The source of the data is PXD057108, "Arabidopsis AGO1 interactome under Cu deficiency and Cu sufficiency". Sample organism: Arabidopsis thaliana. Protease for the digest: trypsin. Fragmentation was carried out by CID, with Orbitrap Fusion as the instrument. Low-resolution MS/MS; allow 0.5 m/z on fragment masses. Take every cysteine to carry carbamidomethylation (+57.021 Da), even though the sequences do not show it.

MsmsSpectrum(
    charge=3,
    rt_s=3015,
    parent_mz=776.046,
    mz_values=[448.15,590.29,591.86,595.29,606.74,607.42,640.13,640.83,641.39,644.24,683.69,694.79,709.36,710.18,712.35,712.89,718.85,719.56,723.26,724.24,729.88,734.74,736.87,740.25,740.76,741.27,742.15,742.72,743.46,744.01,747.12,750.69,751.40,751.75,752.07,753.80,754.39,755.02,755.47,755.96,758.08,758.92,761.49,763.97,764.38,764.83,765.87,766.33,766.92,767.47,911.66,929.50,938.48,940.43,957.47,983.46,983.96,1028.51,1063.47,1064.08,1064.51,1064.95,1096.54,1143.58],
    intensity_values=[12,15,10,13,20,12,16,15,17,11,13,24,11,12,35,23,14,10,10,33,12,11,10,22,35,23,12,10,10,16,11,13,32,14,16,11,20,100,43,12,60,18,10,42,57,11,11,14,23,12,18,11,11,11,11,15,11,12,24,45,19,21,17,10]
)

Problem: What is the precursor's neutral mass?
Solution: The neutral mass is 2325.116 Da, from (m/z − 1.00728) × 3.

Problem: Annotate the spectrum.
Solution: 448.15 y4 | 595.29 y5 +F | 724.24 y6 +E | 938.48 y8 +DV | 1096.54 y10 +GT | 590.29 b5 | 929.50 b8 +PEI | 1028.51 b9 +V | 644.24 b12 2+ +TTG | 694.79 b13 2+ +T | 983.46 b18 2+

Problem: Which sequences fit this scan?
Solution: ANFKEPEIVTTGTDVEFSGER 99%

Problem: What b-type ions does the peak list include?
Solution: b5, b8, b9, b12, b13 and b18.

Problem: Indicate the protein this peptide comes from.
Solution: Aluminum-activated malate transporter 9 (ALMT9, Q9LS46), residues 565 to 585; the same sequence is also encoded elsewhere (other genes: 4).

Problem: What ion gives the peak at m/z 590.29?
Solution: m/z 590.29 is labelled b5, which refers to the first 5 residues (ANFKE), charge 1+.